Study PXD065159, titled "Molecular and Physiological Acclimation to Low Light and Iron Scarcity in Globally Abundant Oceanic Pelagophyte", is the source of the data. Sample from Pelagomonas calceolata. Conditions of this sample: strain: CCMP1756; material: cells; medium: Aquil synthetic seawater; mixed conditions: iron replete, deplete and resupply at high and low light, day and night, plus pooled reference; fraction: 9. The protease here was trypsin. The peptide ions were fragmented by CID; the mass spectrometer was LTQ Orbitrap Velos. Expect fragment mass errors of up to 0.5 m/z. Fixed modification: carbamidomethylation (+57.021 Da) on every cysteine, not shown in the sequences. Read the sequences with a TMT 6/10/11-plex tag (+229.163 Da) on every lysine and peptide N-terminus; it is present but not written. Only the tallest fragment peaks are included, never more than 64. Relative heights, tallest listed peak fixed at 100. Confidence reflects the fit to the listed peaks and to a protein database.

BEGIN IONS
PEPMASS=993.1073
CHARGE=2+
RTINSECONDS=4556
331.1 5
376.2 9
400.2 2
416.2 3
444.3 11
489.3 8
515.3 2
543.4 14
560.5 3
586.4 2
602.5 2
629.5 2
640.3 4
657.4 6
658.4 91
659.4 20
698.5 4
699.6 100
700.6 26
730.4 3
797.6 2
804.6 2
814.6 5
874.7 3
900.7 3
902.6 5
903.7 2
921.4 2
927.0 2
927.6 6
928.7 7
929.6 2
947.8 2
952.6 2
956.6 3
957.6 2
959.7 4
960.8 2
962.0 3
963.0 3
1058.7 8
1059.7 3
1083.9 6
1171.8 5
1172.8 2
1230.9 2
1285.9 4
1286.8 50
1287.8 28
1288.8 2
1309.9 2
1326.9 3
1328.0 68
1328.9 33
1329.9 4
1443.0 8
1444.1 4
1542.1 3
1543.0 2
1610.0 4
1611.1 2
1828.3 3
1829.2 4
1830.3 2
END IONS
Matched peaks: 331.1 (b1), 376.2 (y1), 416.2 (a2), 444.3 (b2), 489.3 (y2), 515.3 (a3), 543.4 (b3), 602.5 (y3), 640.3 (b4-18), 658.4 (b4), 659.4 (b4 13C), 699.6 (y4), 700.6 (y4 13C), 797.6 (y5-17), 814.6 (y5), 874.7 (a6), 902.6 (b6), 903.7 (b6 13C), 927.6 (y6), 959.7 (b7), 960.8 (b7 13C), 1058.7 (b8), 1059.7 (b8 13C), 1083.9 (y8), 1171.8 (b9), 1172.8 (b9 13C), 1230.9 (y9), 1286.8 (b10), 1287.8 (b10 13C), 1309.9 (y10-18), 1328.0 (y10), 1328.9 (y10 13C), 1443.0 (y11), 1444.1 (y11 13C), 1542.1 (y12), 1543.0 (y12 13C), 1610.0 (b13), 1611.1 (b13 13C)
What it could be:
1) TLVDPFGVLDPLLK | 99%
Theoretical neutral mass: 1984.2014 Da